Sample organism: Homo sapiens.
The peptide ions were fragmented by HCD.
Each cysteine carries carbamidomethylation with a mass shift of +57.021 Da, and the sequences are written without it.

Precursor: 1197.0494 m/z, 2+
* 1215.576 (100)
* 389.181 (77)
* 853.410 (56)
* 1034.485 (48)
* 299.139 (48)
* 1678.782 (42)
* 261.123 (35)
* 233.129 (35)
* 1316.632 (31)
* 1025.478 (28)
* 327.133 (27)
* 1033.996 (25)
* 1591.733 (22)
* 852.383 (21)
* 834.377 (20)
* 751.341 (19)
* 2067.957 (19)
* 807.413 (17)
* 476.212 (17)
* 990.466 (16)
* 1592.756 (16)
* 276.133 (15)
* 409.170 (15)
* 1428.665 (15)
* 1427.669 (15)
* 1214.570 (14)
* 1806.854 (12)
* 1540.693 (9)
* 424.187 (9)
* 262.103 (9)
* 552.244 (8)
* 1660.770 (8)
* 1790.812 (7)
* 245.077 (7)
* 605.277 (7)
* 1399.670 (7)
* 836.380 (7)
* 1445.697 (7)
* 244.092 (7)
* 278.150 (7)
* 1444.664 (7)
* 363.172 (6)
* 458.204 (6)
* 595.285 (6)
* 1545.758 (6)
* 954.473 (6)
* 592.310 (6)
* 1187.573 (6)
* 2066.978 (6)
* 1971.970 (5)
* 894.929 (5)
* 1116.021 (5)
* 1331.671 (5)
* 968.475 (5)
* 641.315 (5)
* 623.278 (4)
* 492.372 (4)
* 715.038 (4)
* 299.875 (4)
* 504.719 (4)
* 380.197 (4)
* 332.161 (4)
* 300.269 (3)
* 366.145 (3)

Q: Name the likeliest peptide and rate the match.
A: YYPYQSFQTPQHPSFLFQD [0.99]

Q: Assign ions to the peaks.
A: 1215.576 = y_10, 389.181 = PYQ internal, 853.410 = y_7, 299.139 = a_2, 1678.782 = y_14, 261.123 = YP internal, 233.129 = YP-CO internal, 1316.632 = y_11, 1025.478 = y_17-NH3++, 327.133 = b_2, 1033.996 = y_17++, 1591.733 = y_13, 751.341 = PYQSFQ internal, 476.212 = PYQS internal, 990.466 = y_8, 276.133 = FQ internal, 409.170 = y_3, 1428.665 = y_12-NH3 13C, 1427.669 = y_12-NH3, 1806.854 = y_15, 1540.693 = b_12, 424.187 = b_3, 262.103 = y_2, 552.244 = YPYQ internal, 1660.770 = y_14-H2O, 245.077 = y_2-NH3, 836.380 = y_7-NH3, 244.092 = y_2-H2O, 1444.664 = y_12, 592.310 = PSFLF internal, 2066.978 = y_17, 894.929 = y_15-H2O++, 623.278 = PYQSF internal, 332.161 = PSF internal